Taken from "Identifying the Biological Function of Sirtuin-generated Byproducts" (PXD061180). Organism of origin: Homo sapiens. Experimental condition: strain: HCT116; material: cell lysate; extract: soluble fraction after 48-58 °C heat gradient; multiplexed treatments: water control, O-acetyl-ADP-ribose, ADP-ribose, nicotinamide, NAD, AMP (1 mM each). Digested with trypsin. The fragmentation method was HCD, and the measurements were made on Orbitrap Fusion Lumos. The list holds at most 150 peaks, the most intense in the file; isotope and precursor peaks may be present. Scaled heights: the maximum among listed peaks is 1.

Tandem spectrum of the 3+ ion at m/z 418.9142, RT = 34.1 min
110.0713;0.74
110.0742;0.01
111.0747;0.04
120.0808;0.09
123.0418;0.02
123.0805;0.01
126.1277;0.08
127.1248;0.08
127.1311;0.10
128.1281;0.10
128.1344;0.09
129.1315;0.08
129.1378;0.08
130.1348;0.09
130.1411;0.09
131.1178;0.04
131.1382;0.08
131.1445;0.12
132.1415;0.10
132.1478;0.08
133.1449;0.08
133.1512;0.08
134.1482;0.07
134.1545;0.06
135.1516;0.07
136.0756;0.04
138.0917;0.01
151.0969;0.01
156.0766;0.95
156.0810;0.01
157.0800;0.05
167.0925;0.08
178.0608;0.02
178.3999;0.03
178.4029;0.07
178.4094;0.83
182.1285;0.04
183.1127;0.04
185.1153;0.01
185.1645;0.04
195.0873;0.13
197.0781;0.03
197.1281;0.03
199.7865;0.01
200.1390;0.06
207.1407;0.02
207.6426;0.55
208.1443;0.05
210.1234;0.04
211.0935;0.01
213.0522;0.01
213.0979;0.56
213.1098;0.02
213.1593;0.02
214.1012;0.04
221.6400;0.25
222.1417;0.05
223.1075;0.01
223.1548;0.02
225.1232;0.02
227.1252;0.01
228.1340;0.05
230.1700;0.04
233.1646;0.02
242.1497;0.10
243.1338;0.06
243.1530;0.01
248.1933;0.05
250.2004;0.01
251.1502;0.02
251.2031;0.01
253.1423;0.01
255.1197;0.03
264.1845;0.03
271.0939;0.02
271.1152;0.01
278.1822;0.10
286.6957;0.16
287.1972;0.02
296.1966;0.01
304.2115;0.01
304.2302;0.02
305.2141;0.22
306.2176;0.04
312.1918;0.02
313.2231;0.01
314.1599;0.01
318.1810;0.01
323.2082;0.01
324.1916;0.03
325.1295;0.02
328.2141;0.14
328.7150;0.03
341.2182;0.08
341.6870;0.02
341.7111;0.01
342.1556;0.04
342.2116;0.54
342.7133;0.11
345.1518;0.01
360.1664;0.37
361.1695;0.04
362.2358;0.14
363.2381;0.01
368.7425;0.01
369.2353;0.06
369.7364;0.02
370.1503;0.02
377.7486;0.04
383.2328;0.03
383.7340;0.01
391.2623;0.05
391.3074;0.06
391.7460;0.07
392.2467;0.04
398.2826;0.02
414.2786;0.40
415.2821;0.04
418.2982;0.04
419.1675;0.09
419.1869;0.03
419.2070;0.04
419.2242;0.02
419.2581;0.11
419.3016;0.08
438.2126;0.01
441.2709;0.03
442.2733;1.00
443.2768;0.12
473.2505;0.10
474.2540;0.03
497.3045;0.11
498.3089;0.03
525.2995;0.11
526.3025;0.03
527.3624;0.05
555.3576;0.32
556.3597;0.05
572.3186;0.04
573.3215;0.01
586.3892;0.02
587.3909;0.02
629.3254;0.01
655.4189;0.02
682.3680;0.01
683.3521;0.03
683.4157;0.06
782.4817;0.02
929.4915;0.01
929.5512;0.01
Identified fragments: 156.0766 [y1 +H], 213.0979 [y2 +G], 360.1664 [y3 +F], 473.2505 [y4 +I], 572.3186 [y5 +V], 442.2733 [b1 +(+304.21)-H], 221.6400 [b1++], 555.3576 [b2 +L], 278.1822 [b2++], 683.4157 [b3 +Q], 342.2116 [b3++], 782.4817 [b4 +V], 391.7460 [b4++], 195.0873 [y2-H2O], 342.1556 [y3-H2O], 683.3521 [y6-NH3], 383.2328 [b4-NH3++], 414.2786 [a1], 527.3624 [a2], 655.4189 [a3], 185.1645 [int(VI-CO)], 200.1390 [int(QV-CO)], 213.1593 [int(VI)], 228.1340 [int(QV)], 242.1497 [int(LQ)], 318.1810 [int(IFG)], 341.2182 [int(LQV)], 110.0713 [imm(H)], 120.0808 [imm(F)], 305.2141 [intact tag], 126.1277 [tag reporter], 127.1248 [tag reporter], 127.1311 [tag reporter], 128.1281 [tag reporter], 128.1344 [tag reporter], 129.1315 [tag reporter], 129.1378 [tag reporter], 130.1348 [tag reporter], 130.1411 [tag reporter], 131.1382 [tag reporter], 131.1445 [tag reporter], 132.1415 [tag reporter], 132.1478 [tag reporter], 133.1449 [tag reporter], 133.1512 [tag reporter], 134.1482 [tag reporter], 134.1545 [tag reporter], 135.1516 [tag reporter], 111.0747 [imm(H) M+1], 157.0800 [y1 M+1], 214.1012 [y2 M+1], 222.1417 [b1++ M+1], 243.1530 [int(LQ) M+1], 306.2176 [intact tag M+1], 342.7133 [b3++ M+1], 361.1695 [y3 M+1], 383.7340 [b4-NH3++ M+1], 392.2467 [b4++ M+1], 415.2821 [a1 M+1], 443.2768 [b1 M+1], 474.2540 [y4 M+1], 556.3597 [b2 M+1], 573.3215 [y5 M+1]
Sequence: (+304.21)-HLQVIFGH
Certainty: 99%
Formula: C53[13C]7H92N14[15N]2O13
Theoretical neutral mass: 1253.7205 Da
Intensity explained: 67%
Bond coverage: 7 of 7
Precursor neutral mass: 1253.721 Da
Peptide ends: one end was not made by the enzyme
Residues whose order the peaks leave open: none